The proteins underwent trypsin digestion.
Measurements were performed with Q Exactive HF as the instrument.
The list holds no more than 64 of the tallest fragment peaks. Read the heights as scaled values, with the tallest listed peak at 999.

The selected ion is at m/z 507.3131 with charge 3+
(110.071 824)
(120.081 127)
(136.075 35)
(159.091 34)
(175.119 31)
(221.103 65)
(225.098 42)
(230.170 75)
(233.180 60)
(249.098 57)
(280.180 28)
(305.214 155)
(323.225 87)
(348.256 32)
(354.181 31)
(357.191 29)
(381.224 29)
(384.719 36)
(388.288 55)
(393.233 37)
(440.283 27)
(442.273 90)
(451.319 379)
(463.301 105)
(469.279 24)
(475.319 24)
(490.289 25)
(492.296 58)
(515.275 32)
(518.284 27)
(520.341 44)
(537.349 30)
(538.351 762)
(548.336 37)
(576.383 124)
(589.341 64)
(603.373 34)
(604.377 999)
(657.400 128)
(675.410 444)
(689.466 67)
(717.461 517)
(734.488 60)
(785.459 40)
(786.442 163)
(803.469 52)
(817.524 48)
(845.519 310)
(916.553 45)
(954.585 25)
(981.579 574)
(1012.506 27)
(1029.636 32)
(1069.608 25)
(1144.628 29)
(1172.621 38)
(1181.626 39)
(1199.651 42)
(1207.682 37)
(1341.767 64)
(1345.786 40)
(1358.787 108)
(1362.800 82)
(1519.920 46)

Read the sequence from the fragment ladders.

Given a precursor m/z of 507.3131 and a charge of 3+, the neutral mass equals 1518.917 Da.

y series | from C-terminus | start H2O + H+ (19.018):
y1 451.319: +432.301 = K(+304.21)
y2 538.351: +87.032 = S
y3 675.410: +137.059 = H
y4 803.469: +128.059 = Q
y5 916.553: +113.084 = L/I
y6 1029.636: +113.083 = L/I
Remainder from the last y ion to MH+: 490.29 = W with the terminal +304.21

Series: b; read from: N-terminus; start: a proton (1.007):
b2 604.377: +603.370 = a gap, perhaps L/I + W, after taking off the terminal +304.21
b3 717.461: +113.084 = L/I
b4 845.519: +128.058 = Q
b6 1069.608: +224.089 = a gap, perhaps H + S
What remains between the final b ion and the whole peptide (MH+, less water)? 432.31 = K(+304.21)

Match: [TMTpro]-WLIQHSK[TMTpro], calculated mass 1518.917 Da. The ladders do not distinguish L from I.

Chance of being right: 0.99
Peak assignments: [(110.071, "imm H"), (159.091, "imm W"), (225.098, "int(HS)"), (305.214, "cleaved tag"), (393.233, "y4-H2O(2+)"), (451.319, "y1"), (463.301, "a1"), (520.341, "y2-H2O"), (538.351, "y2"), (576.383, "a2"), (604.377, "b2"), (657.400, "y3-H2O"), (675.410, "y3"), (689.466, "a3"), (717.461, "b3"), (785.459, "y4-H2O"), (786.442, "y4-NH3"), (803.469, "y4"), (817.524, "a4"), (845.519, "b4"), (916.553, "y5"), (1029.636, "y6"), (1069.608, "b6"), (1519.920, "precursor")]